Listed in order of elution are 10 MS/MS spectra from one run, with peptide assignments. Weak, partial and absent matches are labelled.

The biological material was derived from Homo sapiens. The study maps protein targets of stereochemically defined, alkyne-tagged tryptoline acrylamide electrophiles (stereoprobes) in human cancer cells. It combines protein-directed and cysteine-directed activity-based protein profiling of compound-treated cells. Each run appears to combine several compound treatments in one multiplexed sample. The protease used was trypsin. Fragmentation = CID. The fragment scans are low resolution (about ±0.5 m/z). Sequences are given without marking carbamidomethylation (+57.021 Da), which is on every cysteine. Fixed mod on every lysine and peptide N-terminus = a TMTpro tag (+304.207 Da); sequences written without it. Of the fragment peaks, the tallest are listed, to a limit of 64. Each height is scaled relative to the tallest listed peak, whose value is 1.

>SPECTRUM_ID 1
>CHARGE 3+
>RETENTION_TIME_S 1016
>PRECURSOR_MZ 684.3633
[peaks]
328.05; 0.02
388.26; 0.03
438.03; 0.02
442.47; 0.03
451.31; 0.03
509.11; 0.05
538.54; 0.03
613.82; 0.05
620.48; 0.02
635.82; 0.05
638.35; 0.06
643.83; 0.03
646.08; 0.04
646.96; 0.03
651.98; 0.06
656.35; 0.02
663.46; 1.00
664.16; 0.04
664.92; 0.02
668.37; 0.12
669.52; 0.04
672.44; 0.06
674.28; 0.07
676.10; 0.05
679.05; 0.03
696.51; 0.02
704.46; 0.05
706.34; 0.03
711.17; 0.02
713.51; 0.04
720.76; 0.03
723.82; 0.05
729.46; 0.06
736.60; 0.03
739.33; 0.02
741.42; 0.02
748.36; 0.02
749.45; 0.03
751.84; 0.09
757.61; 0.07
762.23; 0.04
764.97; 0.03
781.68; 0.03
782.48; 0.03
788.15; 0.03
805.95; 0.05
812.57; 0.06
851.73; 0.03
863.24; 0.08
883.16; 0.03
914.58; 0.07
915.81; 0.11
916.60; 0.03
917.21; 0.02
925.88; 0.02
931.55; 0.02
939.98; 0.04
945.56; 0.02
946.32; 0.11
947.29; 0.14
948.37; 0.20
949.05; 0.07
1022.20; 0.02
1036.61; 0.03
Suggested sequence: not identified

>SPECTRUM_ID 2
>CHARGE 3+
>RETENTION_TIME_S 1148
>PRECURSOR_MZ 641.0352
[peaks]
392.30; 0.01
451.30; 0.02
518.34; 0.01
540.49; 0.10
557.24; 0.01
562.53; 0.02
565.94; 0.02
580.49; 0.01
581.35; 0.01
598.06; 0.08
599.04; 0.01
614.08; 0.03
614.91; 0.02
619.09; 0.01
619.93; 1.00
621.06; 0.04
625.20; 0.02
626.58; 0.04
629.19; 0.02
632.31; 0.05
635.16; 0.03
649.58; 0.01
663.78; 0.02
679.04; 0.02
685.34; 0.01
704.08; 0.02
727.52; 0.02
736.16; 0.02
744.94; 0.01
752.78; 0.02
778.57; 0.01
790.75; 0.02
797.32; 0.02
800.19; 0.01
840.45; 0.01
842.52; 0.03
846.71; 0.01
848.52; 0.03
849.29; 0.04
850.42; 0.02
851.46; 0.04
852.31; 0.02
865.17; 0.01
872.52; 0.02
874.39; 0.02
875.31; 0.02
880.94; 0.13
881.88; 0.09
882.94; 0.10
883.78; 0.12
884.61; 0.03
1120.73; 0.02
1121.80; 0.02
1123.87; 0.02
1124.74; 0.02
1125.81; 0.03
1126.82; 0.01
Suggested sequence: LKNDDM[+15.9949]EK
Reliability: 0.80
Could also be: something else 0.20
Fragment annotation: 842.52 [y4] | 540.49 [b4^2] | 598.06 [b5^2] | 736.16 [b7^2] | 635.16 [precursor-H2O^3]

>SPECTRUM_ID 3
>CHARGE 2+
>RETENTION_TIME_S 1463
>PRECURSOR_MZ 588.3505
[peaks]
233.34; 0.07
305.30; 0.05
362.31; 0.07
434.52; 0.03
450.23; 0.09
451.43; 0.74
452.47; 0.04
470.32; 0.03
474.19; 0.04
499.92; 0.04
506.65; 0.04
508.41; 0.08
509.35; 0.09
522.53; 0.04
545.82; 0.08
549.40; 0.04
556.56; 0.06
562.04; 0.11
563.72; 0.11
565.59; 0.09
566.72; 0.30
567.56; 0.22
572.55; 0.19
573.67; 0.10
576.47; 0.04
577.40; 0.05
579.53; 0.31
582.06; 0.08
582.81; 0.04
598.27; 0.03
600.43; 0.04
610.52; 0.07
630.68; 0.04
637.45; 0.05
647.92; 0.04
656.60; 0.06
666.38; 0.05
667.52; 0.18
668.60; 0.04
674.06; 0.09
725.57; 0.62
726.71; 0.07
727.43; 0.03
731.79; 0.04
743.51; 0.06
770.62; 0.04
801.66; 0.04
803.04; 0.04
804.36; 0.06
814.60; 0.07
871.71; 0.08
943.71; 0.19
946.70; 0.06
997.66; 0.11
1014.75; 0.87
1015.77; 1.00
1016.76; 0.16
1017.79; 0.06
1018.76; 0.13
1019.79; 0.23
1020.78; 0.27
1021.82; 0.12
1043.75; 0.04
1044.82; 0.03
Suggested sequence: not identified

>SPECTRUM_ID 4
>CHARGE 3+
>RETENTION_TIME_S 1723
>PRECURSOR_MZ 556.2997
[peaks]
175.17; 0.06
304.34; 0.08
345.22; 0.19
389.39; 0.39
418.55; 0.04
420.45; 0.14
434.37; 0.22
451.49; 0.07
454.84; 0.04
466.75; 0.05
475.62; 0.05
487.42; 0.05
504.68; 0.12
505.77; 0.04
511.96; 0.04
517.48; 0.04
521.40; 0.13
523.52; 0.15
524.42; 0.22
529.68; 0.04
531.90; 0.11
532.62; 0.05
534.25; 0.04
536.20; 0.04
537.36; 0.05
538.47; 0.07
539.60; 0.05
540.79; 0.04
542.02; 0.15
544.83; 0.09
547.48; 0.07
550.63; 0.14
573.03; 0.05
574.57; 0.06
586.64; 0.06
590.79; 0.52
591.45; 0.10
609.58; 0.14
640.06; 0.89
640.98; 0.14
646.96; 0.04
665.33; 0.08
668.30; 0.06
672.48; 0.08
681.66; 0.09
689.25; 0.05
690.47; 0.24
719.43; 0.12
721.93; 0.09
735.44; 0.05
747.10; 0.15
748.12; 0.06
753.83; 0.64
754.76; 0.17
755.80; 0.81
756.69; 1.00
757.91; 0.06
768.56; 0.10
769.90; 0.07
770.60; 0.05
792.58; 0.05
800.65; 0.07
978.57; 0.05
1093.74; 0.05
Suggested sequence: IRDWGSGSDTLR
Reliability: 0.95
Elemental formula: C65[13C]7H116N20[15N]2O23 | Precursor error: +0.8 ppm | From protein: Sarcoplasmic/endoplasmic reticulum calcium ATPase 3 (ATP2A3, Q93084) | Position in protein: 549-560
Fragment annotation: 175.17 [y1] | 389.39 [y3] | 591.45 [y5] | 735.44 [y7] | 792.58 [y8] | 978.57 [y9] | 1093.74 [y10] | 547.48 [y10^2] | 418.55 [b1] | 574.57 [b2] | 345.22 [b3^2] | 640.06 [b9^2] | 690.47 [b10^2] | 747.10 [b11^2] | 487.42 [y4-NH3] | 672.48 [b3-NH3] | 681.66 [b10-H2O^2] | 550.63 [precursor-H2O^3]

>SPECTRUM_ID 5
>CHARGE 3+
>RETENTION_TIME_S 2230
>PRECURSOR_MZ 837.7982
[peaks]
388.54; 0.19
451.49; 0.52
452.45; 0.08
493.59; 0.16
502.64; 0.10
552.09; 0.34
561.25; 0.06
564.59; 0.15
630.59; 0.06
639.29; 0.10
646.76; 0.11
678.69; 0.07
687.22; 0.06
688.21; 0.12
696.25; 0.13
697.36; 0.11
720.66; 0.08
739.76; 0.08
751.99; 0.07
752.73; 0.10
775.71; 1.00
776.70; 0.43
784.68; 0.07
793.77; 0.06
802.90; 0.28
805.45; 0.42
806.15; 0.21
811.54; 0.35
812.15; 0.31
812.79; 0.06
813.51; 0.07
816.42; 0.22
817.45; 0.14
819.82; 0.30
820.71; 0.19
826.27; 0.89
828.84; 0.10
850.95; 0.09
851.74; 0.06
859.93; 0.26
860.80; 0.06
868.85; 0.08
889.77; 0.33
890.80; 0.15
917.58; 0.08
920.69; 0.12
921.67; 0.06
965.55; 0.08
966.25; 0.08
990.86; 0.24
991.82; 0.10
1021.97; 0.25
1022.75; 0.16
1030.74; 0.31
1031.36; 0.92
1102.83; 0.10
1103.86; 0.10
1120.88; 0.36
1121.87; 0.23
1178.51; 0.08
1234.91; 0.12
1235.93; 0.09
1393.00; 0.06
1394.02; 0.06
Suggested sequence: TQADVTTVNGTQTNPNIK via the M+1 peak
Reliability: 0.90
Elemental formula: C94[13C]14H182N26[15N]4O37
Fragment annotation: 451.49 [y1] | 564.59 [y2] | 678.69 [y3] | 775.71 [y4] | 388.54 [y4^2] | 889.77 [y5] | 990.86 [y6] | 639.29 [y9^2] | 696.25 [y10^2] | 720.66 [b4] | 819.82 [b5] | 920.69 [b6] | 1120.88 [b8] | 1234.91 [b9] | 646.76 [b10^2] | 1393.00 [b11] | 811.54 [b13^2] | 868.85 [b14^2] | 1030.74 [b17^2] | 687.22 [y10-H2O^2] | 1102.83 [b8-H2O] | 688.21 [b11-H2O^2] | 1021.97 [b17-H2O^2] | 452.45 [y1+i] | 776.70 [y4+i] | 820.71 [b5+i] | 890.80 [y5+i] | 921.67 [b6+i] | 991.82 [y6+i] | 1121.87 [b8+i] | 1235.93 [b9+i] | 1394.02 [b11+i]

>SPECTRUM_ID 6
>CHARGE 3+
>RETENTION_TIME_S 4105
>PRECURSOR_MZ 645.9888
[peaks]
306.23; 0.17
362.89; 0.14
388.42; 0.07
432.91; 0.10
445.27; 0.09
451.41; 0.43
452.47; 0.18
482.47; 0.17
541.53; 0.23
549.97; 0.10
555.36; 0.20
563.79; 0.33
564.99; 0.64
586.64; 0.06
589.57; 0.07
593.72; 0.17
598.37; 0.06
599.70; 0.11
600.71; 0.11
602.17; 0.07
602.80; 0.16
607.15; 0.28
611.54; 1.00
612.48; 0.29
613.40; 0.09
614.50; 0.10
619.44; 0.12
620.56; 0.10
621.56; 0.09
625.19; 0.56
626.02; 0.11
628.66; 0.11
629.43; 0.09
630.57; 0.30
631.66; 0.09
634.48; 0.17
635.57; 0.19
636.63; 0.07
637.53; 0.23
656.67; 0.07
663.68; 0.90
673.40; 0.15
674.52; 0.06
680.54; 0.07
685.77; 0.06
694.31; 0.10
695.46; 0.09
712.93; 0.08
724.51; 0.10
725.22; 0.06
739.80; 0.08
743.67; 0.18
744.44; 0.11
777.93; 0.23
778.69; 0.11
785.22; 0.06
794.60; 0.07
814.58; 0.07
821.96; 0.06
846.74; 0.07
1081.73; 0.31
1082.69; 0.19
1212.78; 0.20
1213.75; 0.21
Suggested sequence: YYYDGDMICK
Reliability: 0.99
Elemental formula: C75[13C]14H132N14[15N]4O25S2 | Precursor error: +2.2 ppm | From protein: GA-binding protein alpha chain (GABPA, Q06546) | Position in protein: 380-389
Fragment annotation: 451.41 [y1] | 611.54 [y2] | 724.51 [y3] | 362.89 [y3^2] | 794.60 [b3] | 1081.73 [b6] | 541.53 [b6^2] | 1212.78 [b7] | 607.15 [b7^2] | 663.68 [b8^2] | 743.67 [b9^2] | 612.48 [y2+i] | 1082.69 [b6+i]

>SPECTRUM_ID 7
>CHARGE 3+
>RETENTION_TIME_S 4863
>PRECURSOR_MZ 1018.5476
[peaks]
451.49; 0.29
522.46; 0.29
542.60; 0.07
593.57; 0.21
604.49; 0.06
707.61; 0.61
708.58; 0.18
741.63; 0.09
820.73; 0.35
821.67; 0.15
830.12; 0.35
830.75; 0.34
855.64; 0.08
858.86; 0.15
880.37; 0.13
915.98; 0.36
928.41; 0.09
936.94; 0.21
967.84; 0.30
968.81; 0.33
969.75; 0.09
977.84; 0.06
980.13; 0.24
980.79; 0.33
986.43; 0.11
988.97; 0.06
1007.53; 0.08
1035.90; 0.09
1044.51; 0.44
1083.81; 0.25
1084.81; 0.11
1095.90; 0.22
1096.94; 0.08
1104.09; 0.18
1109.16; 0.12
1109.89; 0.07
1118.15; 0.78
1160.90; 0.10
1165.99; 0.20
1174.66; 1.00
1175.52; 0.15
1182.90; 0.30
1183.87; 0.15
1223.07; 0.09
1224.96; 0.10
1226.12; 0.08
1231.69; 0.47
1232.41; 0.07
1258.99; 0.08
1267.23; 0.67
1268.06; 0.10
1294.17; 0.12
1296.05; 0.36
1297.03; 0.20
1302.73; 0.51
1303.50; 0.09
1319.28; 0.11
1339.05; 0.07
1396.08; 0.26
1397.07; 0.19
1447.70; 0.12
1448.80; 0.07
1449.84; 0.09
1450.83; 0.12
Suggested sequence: unassigned

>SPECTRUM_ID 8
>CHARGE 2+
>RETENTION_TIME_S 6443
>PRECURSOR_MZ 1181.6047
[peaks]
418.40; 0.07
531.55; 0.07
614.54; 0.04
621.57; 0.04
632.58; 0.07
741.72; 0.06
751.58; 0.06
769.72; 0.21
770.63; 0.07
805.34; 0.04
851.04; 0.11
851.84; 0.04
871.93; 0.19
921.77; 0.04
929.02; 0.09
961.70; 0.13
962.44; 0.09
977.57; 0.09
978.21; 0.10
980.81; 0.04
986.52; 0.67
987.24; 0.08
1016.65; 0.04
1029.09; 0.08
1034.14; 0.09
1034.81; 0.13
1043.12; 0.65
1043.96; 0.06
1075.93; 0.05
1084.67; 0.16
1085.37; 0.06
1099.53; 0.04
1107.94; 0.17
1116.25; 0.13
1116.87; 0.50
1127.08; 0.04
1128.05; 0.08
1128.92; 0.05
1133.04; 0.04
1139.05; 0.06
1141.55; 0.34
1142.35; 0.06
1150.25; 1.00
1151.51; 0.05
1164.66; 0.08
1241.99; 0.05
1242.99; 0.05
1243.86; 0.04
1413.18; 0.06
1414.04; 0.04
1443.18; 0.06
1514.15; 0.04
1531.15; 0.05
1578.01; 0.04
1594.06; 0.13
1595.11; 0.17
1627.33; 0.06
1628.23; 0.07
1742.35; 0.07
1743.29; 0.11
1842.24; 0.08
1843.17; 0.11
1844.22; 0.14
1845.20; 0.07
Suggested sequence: no reliable match

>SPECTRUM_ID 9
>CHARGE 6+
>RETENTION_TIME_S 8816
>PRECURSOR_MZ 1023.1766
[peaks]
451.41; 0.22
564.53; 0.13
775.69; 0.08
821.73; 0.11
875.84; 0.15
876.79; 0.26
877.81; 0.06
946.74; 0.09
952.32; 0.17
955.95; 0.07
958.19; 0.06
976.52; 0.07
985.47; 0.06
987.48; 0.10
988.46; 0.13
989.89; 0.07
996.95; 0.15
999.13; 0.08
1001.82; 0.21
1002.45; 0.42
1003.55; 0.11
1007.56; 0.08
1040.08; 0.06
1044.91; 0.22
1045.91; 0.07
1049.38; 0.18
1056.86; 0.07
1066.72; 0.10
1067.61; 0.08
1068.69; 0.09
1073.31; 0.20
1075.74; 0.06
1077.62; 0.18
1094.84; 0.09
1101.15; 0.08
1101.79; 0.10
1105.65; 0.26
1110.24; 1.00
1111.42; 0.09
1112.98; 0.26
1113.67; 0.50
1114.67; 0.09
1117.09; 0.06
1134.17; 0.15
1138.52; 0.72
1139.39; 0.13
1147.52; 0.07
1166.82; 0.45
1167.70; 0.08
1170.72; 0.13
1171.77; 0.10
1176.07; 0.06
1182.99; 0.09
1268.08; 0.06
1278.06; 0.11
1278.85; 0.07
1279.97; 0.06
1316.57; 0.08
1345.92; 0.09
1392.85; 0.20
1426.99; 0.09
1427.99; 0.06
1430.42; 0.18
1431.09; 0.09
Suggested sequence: no reliable match

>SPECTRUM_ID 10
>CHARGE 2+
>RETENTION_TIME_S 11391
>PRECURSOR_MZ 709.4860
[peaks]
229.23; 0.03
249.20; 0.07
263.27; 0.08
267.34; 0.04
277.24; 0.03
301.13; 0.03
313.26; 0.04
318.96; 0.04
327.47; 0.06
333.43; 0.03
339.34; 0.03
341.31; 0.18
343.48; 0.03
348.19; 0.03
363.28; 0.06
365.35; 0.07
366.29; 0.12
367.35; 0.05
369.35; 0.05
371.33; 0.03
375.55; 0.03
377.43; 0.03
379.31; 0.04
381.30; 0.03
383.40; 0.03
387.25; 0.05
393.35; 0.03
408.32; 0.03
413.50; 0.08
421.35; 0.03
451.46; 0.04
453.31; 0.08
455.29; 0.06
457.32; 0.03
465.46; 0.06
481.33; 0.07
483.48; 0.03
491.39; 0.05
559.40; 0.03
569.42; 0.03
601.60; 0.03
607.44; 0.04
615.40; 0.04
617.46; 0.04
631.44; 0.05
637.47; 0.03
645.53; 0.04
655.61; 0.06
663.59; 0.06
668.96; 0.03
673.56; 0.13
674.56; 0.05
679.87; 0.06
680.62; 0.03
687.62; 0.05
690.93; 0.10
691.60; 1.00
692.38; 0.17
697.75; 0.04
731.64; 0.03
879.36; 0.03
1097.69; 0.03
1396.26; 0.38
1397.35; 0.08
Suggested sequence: no reliable match